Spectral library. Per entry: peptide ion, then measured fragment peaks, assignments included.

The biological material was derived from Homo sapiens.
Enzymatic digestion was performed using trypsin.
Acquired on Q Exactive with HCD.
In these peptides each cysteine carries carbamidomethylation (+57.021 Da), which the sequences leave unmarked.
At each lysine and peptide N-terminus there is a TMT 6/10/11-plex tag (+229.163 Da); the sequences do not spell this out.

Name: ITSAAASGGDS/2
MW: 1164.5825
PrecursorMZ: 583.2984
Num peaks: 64
136.076 71
141.066 28 internal SA-H2O
145.061 139 internal SG
157.061 36
158.092 61
159.076 42 internal SA
173.056 64 internal GD
175.119 124
176.160 30
185.056 26
186.153 25
188.159 49
198.087 26
202.082 123 internal SGG
203.066 201 y2-H2O
212.103 27
221.077 132 y2
230.077 170 internal GGD
230.170 465 tag ion
242.076 26
248.180 227
260.087 132 y3-H2O
292.684 30
299.099 32
315.259 118 a1
317.109 240 y4-H2O
327.094 27
335.119 26 y4
337.207 45
343.254 210 b1
358.228 31
376.275 96
380.241 147
390.200 33
400.276 25
404.140 37 y5-H2O
421.749 46
429.776 26
444.301 125 b2
479.310 28
503.339 23 a3
504.336 24
513.322 67 b3-H2O
529.309 22
531.334 266 b3
559.326 29
574.376 136 a4
602.371 834 b4
645.412 96 a5
672.407 24
673.408 999 b5
678.422 29
716.450 40 a6
744.445 412 b6
790.392 30
803.481 48 a7
807.486 23
813.466 39 b7-H2O
831.477 80 b7
870.487 37 b8-H2O
888.496 39 b8
945.518 46 b9
1006.577 59
1007.574 141
Confidence: 0.99

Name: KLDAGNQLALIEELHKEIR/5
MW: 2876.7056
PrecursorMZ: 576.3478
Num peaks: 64
120.081 174
136.076 99
156.123 71
173.150 78
175.119 275 y1
176.160 41
185.128 35 internal LA
188.159 41
199.181 88
230.170 754 tag ion
248.181 409
288.203 230 y2
343.254 36
353.218 84
376.276 604
407.772 100
408.274 559 b3²⁺
443.791 333 b4²⁺
468.266 94
471.313 70
471.803 38
472.302 527 b5²⁺
473.330 42
489.360 160
512.828 143 y6²⁺
515.326 175
529.324 657 b6²⁺
537.837 491
569.331 88
570.380 77
579.355 421
581.350 70
584.842 171 b7-NH3²⁺
593.353 999 b7²⁺
595.368 36
603.403 39
607.363 38
614.033 38
632.867 73 y8-H2O²⁺
637.046 156
641.870 316 y8²⁺
649.894 217 b8²⁺
660.423 37
677.720 85
684.917 38
685.414 115 b9²⁺
698.412 346 y9²⁺
718.433 107
730.404 85
754.953 388 y10²⁺
768.755 43
790.472 330 y11²⁺
808.474 37
831.516 37
866.496 67
993.599 208
996.613 101
1057.638 107 b6
1109.610 36
1127.620 39
1240.702 87
1353.781 120
1424.818 116
2865.701 123
Confidence: 0.99

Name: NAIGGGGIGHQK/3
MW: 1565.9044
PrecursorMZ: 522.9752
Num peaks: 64
136.076 216
167.055 157
167.093 94
169.052 105
175.119 174
187.071 44
188.160 77
195.088 147
213.087 88
230.170 999 tag ion
248.180 373
299.062 184
301.058 486
303.055 152
303.682 49
321.200 189 y3²⁺
334.106 79
344.213 103 b1
345.197 147
346.974 118
348.971 84
349.711 114 y4²⁺
359.212 113
376.275 620 y1
387.254 44 a2
394.756 147
415.250 342 b2
418.995 119
419.994 173
460.261 230
478.258 88
483.255 207
486.325 74 y2-H2O
487.307 174 y2-NH3
504.334 573 y2
509.762 76
516.972 88 parent-H2O³⁺
528.334 229 b3
539.340 91
585.355 117 b4
591.294 44
605.792 47
611.370 88
623.323 224
642.376 92 b5
659.374 87
680.345 250
696.892 46
697.889 80
698.416 192 y4
699.398 139 b6
704.403 89
704.902 286
706.407 366
728.425 96 a7
750.434 281
756.420 520 b7
781.392 127
809.387 442
841.506 79 a8
869.502 88 b8
926.523 212 b9
1251.668 124
1257.688 80
Confidence: 0.99

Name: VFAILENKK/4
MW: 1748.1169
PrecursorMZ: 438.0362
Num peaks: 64
120.081 14 immonium F
173.150 31
176.160 11
186.153 16
188.160 12
199.181 11
215.139 47
226.082 18
229.166 11
230.170 429 tag ion
301.244 163 a1
313.244 18
328.255 11
329.239 341 b1
343.254 16
367.270 81 y2²⁺
376.276 167 y1
412.275 14
415.777 16 y3-NH3²⁺
423.791 17
424.292 359 y3²⁺
429.776 11
430.285 78
448.312 74 a2
475.302 14
476.307 597 b2
479.808 110 y4-H2O²⁺
488.313 41
488.814 607 y4²⁺
494.296 33
519.350 128 a3
543.371 45
544.853 19
545.356 392 y5²⁺
546.351 37
547.345 999 b3
560.400 12
578.417 17
601.352 15 internal ENK
601.896 17 y6²⁺
629.417 11
632.434 55 a4
657.413 62
660.429 303 b4
690.450 11
691.453 29
692.460 49
693.460 63
747.456 13
801.475 14
803.492 36
804.490 42
818.492 19
819.494 39
820.495 39
821.501 103
860.540 11
931.582 19
932.576 44
933.577 55
934.587 104
1012.509 11
1502.917 11
1666.917 11
Confidence: 0.99